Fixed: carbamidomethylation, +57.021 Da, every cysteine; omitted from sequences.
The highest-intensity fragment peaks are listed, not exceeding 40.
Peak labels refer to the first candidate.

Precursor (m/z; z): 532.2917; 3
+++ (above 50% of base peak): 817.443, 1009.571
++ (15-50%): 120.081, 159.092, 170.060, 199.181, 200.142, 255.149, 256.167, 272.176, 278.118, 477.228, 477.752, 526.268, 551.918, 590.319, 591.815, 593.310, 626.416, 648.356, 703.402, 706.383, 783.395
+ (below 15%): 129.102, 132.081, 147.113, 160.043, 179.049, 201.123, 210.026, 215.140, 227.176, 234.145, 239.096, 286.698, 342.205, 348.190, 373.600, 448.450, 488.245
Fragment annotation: 147.113 [y1] | 234.145 [y2] | 348.190 [y3] | 477.228 [y4] | 590.319 [y5] | 703.402 [y6] | 817.443 [y7] | 477.752 [y8++] | 591.815 [y10++] | 648.356 [y11++] | 129.102 [y1-H2O] | 526.268 [y9-H2O++] | 272.176 [a2] | 199.181 [int LI-CO] | 227.176 [int LI] | 342.205 [int ILD] | 159.092 [immonium W]
Peptide call: WLILDHNLLENSK
Confidence in the match: 0.99
Precursor error: +1.1 ppm; Matched intensity: 48%; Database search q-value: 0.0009; From protein: Lumican (LUM, P51884); Residues: 94-106; Measured neutral mass: 1593.853 Da; Order not fixed by the main ion series: W1-L2, L4-D5

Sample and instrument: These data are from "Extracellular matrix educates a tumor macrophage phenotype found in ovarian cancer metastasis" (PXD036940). The analysed material came from Homo sapiens. Experimental condition: clinical group: ovarian cancer metastasis; extract: ECM enrichment, urea solubilization, trypsin digest. Digestion protease: trypsin. The instrument in this experiment was Q Exactive.